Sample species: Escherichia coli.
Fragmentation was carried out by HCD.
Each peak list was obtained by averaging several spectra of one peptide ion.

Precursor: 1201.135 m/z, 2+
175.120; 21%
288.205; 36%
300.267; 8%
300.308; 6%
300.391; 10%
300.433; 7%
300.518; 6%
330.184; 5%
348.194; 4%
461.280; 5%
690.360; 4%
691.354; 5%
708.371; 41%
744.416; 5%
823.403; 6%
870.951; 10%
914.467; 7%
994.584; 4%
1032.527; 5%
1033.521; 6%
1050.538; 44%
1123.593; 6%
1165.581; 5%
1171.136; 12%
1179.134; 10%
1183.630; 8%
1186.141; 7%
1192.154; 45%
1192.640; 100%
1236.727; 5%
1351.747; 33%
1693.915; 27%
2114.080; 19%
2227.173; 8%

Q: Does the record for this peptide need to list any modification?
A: Nope.

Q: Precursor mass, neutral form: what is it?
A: Taking the proton mass 1.00728 off the m/z and then multiplying by 2 gives 2400.255 Da.

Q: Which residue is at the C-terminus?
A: R, arginine.

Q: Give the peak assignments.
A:
m/z 175.120: y1+
m/z 288.205: y2+
m/z 330.184: b3-H2O+
m/z 348.194: b3+
m/z 461.280: b4+
m/z 690.360: y5-H2O+
m/z 691.354: y5-NH3+
m/z 708.371: y5+
m/z 823.403: y6+
m/z 870.951: y14++
m/z 914.467: y15++
m/z 994.584: b9+
m/z 1032.527: y8-H2O+
m/z 1033.521: y8-NH3+
m/z 1050.538: y8+
m/z 1165.581: y9+
m/z 1192.640: precursor-NH3++
m/z 1236.727: b11+
m/z 1351.747: b12+
m/z 1693.915: b15+
m/z 2114.080: b18+
m/z 2227.173: b19+

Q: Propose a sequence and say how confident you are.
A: FTVLISPHVNKDARDQYEIR
Confidence: almost certain

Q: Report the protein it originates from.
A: Small ribosomal subunit protein uS10 (rpsJ, P0A7R5), residues 49 to 68.

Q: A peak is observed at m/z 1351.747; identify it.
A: Ion b12+ is the peak at m/z 1351.747: the first 12 residues (FTVLISPHVNKD), charge 1+.

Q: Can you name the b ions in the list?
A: b3, b4, b9, b11, b12, b15, b18 and b19.